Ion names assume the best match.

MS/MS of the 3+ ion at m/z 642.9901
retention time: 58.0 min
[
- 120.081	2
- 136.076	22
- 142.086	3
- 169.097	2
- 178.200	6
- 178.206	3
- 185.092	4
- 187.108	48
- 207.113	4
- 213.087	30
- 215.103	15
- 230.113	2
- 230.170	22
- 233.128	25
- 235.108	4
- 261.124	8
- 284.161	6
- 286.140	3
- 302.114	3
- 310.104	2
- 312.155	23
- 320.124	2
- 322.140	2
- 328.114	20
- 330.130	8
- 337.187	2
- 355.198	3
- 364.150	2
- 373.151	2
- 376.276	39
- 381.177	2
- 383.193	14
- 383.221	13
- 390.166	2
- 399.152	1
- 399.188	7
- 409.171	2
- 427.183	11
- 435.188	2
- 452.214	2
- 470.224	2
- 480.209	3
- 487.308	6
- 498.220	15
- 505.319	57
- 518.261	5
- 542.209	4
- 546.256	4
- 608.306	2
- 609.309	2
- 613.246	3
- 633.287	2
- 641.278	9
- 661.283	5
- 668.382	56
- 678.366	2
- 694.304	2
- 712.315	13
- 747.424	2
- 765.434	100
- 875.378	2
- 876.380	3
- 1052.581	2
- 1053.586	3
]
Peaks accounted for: y1 +K[TMT6plex] at 376.276, y2 +E at 505.319, y3 +Y at 668.382, y4 +P at 765.434, y4^2 at 383.221, y7 +SSI at 1052.581, b2 +DV at 215.103, b3 +D at 330.130, b4 +P at 427.183, b5 +D at 542.209, b6 +V at 641.278, b7 +A at 712.315, b8 +Y at 875.378, y2-H2O at 487.308, y4-H2O at 747.424, b4-H2O at 409.171, b7-H2O at 694.304, a2 at 187.108, a4 at 399.188, int(DP-CO) at 185.092, int(AY-CO) at 207.113, int(DP) at 213.087, int(PY-CO) at 233.128, int(AY) at 235.108, int(PY) at 261.124, int(DVA) at 286.140, int(VDP) at 312.155, int(AYS) at 322.140, int(DPD) at 328.114, int(PDVA) at 383.193, int(PYE) at 390.166, int(PDVAY) at 546.256, int(PDVAYS) at 633.287, Y immonium at 136.076, whole tag at 230.170
Possible peptides:
  DVDPDVAYSSIPYEK[TMT6plex] - almost certain
PTMs: a TMT 6/10/11-plex tag on K15; Calculated mass: 1925.9461 Da; Mass error: +1.2 ppm; Share of listed intensity explained: 87%; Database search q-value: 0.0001; Protein's organism: Mus musculus; Precursor neutral mass: 1925.948 Da

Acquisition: Sample: Mus musculus. Proteolysis was carried out with trypsin. The fragmentation method was HCD, and the measurements were made on Orbitrap Fusion Lumos.